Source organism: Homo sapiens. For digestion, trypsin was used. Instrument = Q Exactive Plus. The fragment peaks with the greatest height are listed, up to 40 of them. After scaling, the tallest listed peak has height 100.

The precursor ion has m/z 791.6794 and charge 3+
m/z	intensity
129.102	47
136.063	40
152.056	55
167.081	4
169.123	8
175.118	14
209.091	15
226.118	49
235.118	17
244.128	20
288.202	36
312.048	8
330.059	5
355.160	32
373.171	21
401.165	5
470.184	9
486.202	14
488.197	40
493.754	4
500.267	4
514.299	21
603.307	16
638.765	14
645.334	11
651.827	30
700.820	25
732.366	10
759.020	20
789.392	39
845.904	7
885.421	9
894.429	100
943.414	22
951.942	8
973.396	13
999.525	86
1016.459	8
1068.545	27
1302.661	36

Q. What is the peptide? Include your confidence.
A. DKEDPQEMPHS[Phospho]PLGSMPEIR 0.99

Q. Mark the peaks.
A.
175.118 y(1)
226.118 b(2)-H2O
235.118 internal PH
244.128 b(2)
288.202 y(2)
355.160 b(3)-H2O
373.171 b(3)
470.184 b(4)-H2O
486.202 internal PQEM
488.197 b(4)
500.267 y(9)²⁺
514.299 y(4)
603.307 y(11)-H3PO4²⁺
638.765 b(11)-H3PO4²⁺
645.334 y(5)
651.827 y(12)-H3PO4²⁺
700.820 y(12)²⁺
732.366 y(6)
759.020 prec-H3PO4³⁺
789.392 y(7)
845.904 y(15)-H3PO4²⁺
894.429 y(16)-H3PO4²⁺
943.414 y(16)²⁺
951.942 y(17)-H3PO4²⁺
973.396 b(8)
999.525 y(9)
1016.459 y(18)-H3PO4²⁺
1068.545 y(10)-H3PO4
1302.661 y(12)-H3PO4